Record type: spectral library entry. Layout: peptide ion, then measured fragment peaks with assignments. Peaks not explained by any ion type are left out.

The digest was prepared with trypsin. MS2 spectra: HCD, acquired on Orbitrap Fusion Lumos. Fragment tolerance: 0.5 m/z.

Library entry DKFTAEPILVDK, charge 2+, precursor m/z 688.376
226.13 57 <b2-18>
244.13 66 <b2>
262.18 34 <y2>
361.24 24 <y3>
373.18 35 <b3-18>
391.22 48 <b3>
474.32 43 <y4>
492.31 14 <b4>
545.29 14 <b5-18>
674.39 14 <b6-18>
679.58 34 <precursor-18(2+)>
684.49 83 <y6>
685.54 24 <y6+i>
692.44 18 <b6>
813.57 24 <y7>
814.56 13 <y7+i>
884.56 57 <y8>
985.64 86 <y9>
986.60 48 <y9+i>
1114.65 17 <b10>
1132.66 100 <y10>
1133.68 57 <y10+i>
Confidence: 0.99

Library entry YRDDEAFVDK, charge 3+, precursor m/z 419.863
244.13 9 <y2-18>
254.77 12 <y4(2+)>
262.18 66 <y2>
275.73 17 <b4(2+)>
290.17 6 <y5(2+)>
303.14 13 <b2-17>
320.20 8 <b2>
340.34 6 <b5(2+)>
344.23 6 <y3-17>
354.94 5 <y6(2+)>
361.24 55 <y3>
362.25 17 <y3+i>
435.26 9 <b3>
508.33 59 <y4>
509.31 18 <y4+i>
532.26 9 <b4-18>
550.27 83 <b4>
551.28 25 <b4+i>
579.35 20 <y5>
580.32 10 <y5+i>
679.31 100 <b5>
680.30 37 <b5+i>
732.35 5 <b6-18>
750.36 42 <b6>
751.35 16 <b6+i>
897.41 5 <b7>
Confidence: 0.99

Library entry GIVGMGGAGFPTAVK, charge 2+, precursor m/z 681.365
171.11 19 <b2>
228.17 7 <y2-18>
246.14 8 <y2>
252.23 3 <b3-18>
270.17 10 <b3>
317.27 6 <y3>
327.29 13 <b4>
430.27 10 <a5>
458.27 3 <b5>
487.33 4 <a6>
515.39 57 <y5>
516.40 14 <y5+i>
518.44 3 <y11(2+)>
596.52 4 <y13(2+)>
662.46 8 <y6>
663.42 3 <y6+i>
719.50 29 <y7>
720.46 10 <y7+i>
790.52 14 <y8>
791.55 5 <y8+i>
847.56 30 <y9>
848.57 12 <y9+i>
904.59 100 <y10>
905.60 40 <y10+i>
1035.59 20 <y11>
1036.58 9 <y11+i>
1092.65 62 <y12>
1093.61 32 <y12+i>
1191.65 11 <y13>
1192.67 6 <y13+i>
Confidence: 0.99

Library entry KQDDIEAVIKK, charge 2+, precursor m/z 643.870
239.21 22 <b2-18>
240.16 25 <b2-17>
257.13 27 <b2>
275.28 51 <y2>
372.29 28 <b3>
388.36 49 <y3>
469.38 26 <y4-18>
487.25 32 <b4>
579.91 33 <y10(2+)>
583.39 24 <b5-17>
600.35 22 <b5>
729.48 20 <b6>
783.45 21 <b7-17 or y7-17>
800.45 61 <b7 or y7>
882.45 23 <b8-17>
899.51 100 <b8>
900.46 35 <b8+i>
915.54 19 <y8>
1012.55 58 <b9>
1030.64 72 <y9>
1031.59 34 <y9+i>
1140.62 29 <b10>
1141.66 32 <y10-17>
1158.68 68 <y10>
1159.69 29 <y10+i>
Confidence: 0.99

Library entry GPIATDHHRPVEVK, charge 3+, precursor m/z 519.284
155.05 21 <b2>
246.20 10 <y2>
268.16 6 <b3>
339.24 2 <b4>
500.57 12 <y13(3+)>
501.28 21 <y8(2+)>
559.01 8 <y9(2+)>
571.54 8 <y5>
609.61 30 <y10(2+)>
636.13 22 <y11-18(2+)>
645.07 100 <y11(2+)>
656.07 11 <b12(2+)>
692.59 15 <y12-18(2+)>
701.65 61 <y12(2+)>
727.53 5 <y6>
864.51 6 <y7>
865.52 4 <y7+i>
1001.52 3 <y8>
Confidence: 0.99

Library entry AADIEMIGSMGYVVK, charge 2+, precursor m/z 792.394
229.19 9 <y2-17>
246.18 18 <y2>
258.12 66 <b3>
343.20 14 <a4>
345.24 16 <y3>
371.17 16 <b4>
468.27 7 <y9-18(2+)>
482.27 12 <b5-18>
500.31 32 <b5>
501.27 10 <b5+i>
547.34 16 <y5-18>
565.30 22 <y5>
566.42 7 <y5+i>
613.28 8 <b6-18>
631.39 21 <b6>
632.35 7 <b6+i>
744.35 7 <b7>
840.43 100 <y8>
841.39 38 <y8+i>
888.34 7 <b9>
935.52 8 <y9-18>
953.53 48 <y9>
954.52 22 <y9+i>
1084.60 48 <y10>
1085.61 20 <y10+i>
1195.62 6 <y11-18>
1213.63 39 <y11>
1214.71 27 <y11+i>
1326.69 8 <y12>
Confidence: 0.99